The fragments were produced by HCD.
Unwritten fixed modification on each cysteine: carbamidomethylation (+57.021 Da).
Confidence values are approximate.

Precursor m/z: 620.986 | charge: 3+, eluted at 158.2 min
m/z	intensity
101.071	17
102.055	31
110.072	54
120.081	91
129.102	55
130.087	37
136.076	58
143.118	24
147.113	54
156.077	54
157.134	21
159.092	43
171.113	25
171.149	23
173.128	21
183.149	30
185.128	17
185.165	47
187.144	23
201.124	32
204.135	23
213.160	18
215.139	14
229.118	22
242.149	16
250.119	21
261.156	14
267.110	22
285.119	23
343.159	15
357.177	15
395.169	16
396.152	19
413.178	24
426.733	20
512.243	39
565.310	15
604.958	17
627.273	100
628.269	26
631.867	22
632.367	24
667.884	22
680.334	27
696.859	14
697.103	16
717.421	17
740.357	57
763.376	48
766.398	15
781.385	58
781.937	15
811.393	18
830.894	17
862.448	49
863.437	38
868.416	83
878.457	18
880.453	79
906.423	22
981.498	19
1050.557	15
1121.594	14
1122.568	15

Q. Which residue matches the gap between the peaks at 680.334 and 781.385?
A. The peaks are 101.051 apart, matching threonine (T) with residue mass 101.048.

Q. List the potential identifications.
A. {"NLSHLDTVLGALDVQEH": "99%"}

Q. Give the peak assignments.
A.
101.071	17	imm(Q)
102.055	31	imm(E)
110.072	54	imm(H)
120.081	91	?
129.102	55	?
130.087	37	?
136.076	58	?
143.118	24	int(LG-CO)
147.113	54	?
156.077	54	y1
157.134	21	int(AL-CO)
159.092	43	?
171.113	25	int(LG)
171.149	23	?
173.128	21	int(LS-CO)
183.149	30	?
185.128	17	int(AL)
185.165	47	int(VL-CO)
187.144	23	?
201.124	32	int(LS)
204.135	23	?
213.160	18	int(VL)
215.139	14	?
229.118	22	int(LD)
242.149	16	int(LGA)
250.119	21	?
261.156	14	?
267.110	22	y2-H2O
285.119	23	y2
343.159	15	int(DVQ)
357.177	15	int(VQE)
395.169	16	y3-H2O
396.152	19	y3-NH3
413.178	24	y3
426.733	20	?
512.243	39	y4
565.310	15	b5
604.958	17	?
627.273	100	y5
628.269	26	?
631.867	22	?
632.367	24	?
667.884	22	?
680.334	27	b6
696.859	14	y13-NH3^2
697.103	16	?
717.421	17	?
740.357	57	y6
763.376	48	b7-H2O
766.398	15	?
781.385	58	b7
781.937	15	?
811.393	18	y7
830.894	17	?
862.448	49	b8-H2O
863.437	38	?
868.416	83	y8
878.457	18	?
880.453	79	b8
906.423	22	?
981.498	19	y9
1050.557	15	b10
1121.594	14	b11
1122.568	15	?

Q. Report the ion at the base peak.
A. The ion y5 accounts for m/z 627.273: the last 5 residues (DVQEH), charge 1+.

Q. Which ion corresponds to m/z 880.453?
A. m/z 880.453 is assigned as b8, that is, the first 8 residues (NLSHLDTV), charge 1+.